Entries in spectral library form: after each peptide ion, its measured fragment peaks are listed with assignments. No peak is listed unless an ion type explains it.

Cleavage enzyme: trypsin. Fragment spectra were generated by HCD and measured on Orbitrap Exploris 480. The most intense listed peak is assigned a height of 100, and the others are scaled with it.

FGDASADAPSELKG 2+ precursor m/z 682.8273
[120.082,100] Imm-F;[159.078,8] internal AS;[177.103,13] a2;[204.135,22] y2;[205.099,28] b2;[242.189,6] internal LK;[244.095,7] internal GDA;[274.105,6] internal DAS;[314.138,12] internal PSE;[317.222,10] y3;
[320.126,96] b3;[363.168,16] a4;[391.163,15] b4;[427.220,18] internal PSEL;[460.184,10] b5-H2O;[478.197,6] b5;[531.220,7] b6-H2O;[533.295,5] y5;[555.316,13] internal PSELK;[630.349,62] y6;
[646.251,5] b7-H2O;[664.264,6] b7;[701.389,44] y7;[735.298,7] b8;[816.416,46] y8;[887.453,48] y9;[956.471,6] y10-H2O;[974.483,73] y10;[1045.522,27] y11;[1160.556,19] y12;
[1217.571,31] y13
Assignment confidence: confident, 99%

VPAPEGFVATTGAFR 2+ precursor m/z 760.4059
[120.081,21] Imm-F;[141.103,8] internal PA-CO;[143.118,10] internal VA-CO;[169.098,15] internal PA;[169.134,17] a2;[171.114,5] internal VA;[175.121,9] y1;[197.129,31] b2;[199.109,8] internal PE-CO;[227.104,13] internal PE;
[268.168,17] b3;[284.125,7] internal PEG;[431.195,8] internal PEGF;[530.264,7] internal PEGFV;[601.300,5] internal PEGFVA;[617.818,7] y12-H2O++;[626.823,100] y12++;[652.346,14] y6;[662.339,17] y13++;[698.358,5] b7;
[710.867,26] y14++;[723.382,35] y7;[822.453,30] y8;[1026.541,39] y10;[1155.586,18] y11;[1252.639,64] y12;[1323.678,32] y13;[1420.733,6] y14
Assignment confidence: confident, 99%

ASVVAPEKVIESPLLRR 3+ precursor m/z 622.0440
[131.083,9] a2;[159.078,10] b2;[171.151,7] internal VV-CO;[175.120,25] y1;[185.167,16] internal VI-CO;[199.146,7] internal VV;[213.162,9] internal VI;[240.136,26] b3-H2O;[258.149,14] b3;[329.224,10] a4;
[357.219,7] b4;[371.244,7] y6++;[536.335,7] y14+++;[605.888,14] y10++;[718.938,100] y12++;[745.942,8] y13-NH3++;[754.457,87] y13++;[803.989,78] y14++;[853.527,24] y15++;[897.045,7] y16++
Assignment confidence: confident, 99%